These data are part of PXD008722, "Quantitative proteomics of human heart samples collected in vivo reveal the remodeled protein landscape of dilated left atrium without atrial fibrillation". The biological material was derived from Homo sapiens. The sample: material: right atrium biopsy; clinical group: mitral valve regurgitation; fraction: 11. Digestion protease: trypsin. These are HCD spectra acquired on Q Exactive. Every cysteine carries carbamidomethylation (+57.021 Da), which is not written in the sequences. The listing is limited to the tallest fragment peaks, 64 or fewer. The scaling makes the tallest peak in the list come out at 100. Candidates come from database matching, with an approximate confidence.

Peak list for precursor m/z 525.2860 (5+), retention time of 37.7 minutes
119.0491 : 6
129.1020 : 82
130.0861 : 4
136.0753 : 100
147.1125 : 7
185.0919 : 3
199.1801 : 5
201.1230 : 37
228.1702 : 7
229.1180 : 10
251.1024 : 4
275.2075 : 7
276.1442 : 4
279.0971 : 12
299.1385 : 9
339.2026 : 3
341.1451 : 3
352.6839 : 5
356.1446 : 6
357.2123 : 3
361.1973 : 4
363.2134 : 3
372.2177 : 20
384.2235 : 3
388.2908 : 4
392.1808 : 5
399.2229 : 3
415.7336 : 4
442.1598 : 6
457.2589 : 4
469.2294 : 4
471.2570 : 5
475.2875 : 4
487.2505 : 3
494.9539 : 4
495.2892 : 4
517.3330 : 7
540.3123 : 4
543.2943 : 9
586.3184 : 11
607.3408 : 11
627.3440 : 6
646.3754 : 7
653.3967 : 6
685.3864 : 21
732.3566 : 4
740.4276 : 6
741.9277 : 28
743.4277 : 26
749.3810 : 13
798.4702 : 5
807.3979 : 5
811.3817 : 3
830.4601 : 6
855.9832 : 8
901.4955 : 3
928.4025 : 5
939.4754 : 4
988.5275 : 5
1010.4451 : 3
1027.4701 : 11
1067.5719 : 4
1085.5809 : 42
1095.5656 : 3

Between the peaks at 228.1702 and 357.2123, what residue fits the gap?
Gap 129.0421: glutamate (E), residue mass 129.0426.

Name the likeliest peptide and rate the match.
VKETQYYDILGVKPSASPEEIKK
Assignment confidence: 0.99

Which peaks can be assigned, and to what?
- 129.1020: y1-H2O
- 130.0861: y1-NH3
- 136.0753: immonium Y
- 147.1125: y1
- 185.0919: int PS
- 201.1230: int DI-CO
- 228.1702: b2
- 229.1180: int DI
- 251.1024: int YD-CO
- 275.2075: y2
- 279.0971: int YD
- 339.2026: b3-H2O
- 356.1446: int PEE
- 357.2123: b3
- 363.2134: y6-H2O^2
- 372.2177: y6^2
- 384.2235: int KPSA
- 388.2908: y3
- 392.1808: int YDI
- 399.2229: int DILG
- 415.7336: y7^2
- 442.1598: int YYD
- 457.2589: y13^3
- 469.2294: int PEEI
- 487.2505: int KETQ
- 494.9539: y14^3
- 495.2892: y14^3 M+1
- 517.3330: y4
- 543.2943: y10^2
- 586.3184: b5
- 607.3408: y11^2
- 646.3754: y5
- 685.3864: y13^2
- 732.3566: b6-NH3
- 741.9277: y14^2
- 743.4277: y6
- 749.3810: b6
- 798.4702: y15^2
- 830.4601: y7
- 855.9832: y16^2
- 901.4955: y8
- 988.5275: y9
- 1010.4451: b8-NH3
- 1027.4701: b8
- 1067.5719: y10-H2O
- 1085.5809: y10

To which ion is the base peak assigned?
The peak at m/z 136.0753 comes from immonium Y, that is, the immonium ion of tyrosine.